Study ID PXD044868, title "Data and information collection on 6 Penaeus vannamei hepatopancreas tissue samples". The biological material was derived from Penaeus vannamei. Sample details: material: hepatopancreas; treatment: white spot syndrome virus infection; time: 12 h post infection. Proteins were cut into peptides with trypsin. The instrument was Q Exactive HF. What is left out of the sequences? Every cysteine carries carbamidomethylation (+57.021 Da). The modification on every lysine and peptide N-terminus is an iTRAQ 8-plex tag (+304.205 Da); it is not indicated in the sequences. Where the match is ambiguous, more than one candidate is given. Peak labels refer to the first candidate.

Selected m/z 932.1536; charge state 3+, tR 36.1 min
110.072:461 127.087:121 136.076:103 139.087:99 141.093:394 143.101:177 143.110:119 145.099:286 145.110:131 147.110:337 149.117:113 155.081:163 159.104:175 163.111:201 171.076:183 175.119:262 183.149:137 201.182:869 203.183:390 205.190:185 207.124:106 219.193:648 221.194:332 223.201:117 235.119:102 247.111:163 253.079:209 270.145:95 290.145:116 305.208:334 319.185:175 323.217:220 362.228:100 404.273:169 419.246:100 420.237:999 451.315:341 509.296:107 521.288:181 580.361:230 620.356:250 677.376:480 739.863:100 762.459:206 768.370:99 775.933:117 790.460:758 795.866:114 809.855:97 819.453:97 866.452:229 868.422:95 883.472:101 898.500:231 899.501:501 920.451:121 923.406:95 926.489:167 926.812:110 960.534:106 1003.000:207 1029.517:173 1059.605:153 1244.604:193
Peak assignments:
451.32,y1 +K
580.36,y2 +E
866.45,y5 +GND
1029.52,y6 +Y
1244.60,y8 +SQ
739.86,y10++ +PH
768.37,y11++ +G
868.42,y13++ +LS
1003.00,y16++ +P[Oxidation]GV
420.24,b1 +D
521.29,b2 +T
620.36,b3 +V
677.38,b4 +G
790.46,b5 +I
960.53,b7 +P[Oxidation]G
1059.61,b8 +V
775.93,b13++
819.45,b14++ +S
883.47,b15++ +Q
926.49,p-NH3+++
270.15,internal P[Oxidation]GV
110.07,H immonium
136.08,Y immonium
Best candidate: DTVGIP[Oxidation]GVLSGPHSQYGNDEK (confidence 0.75)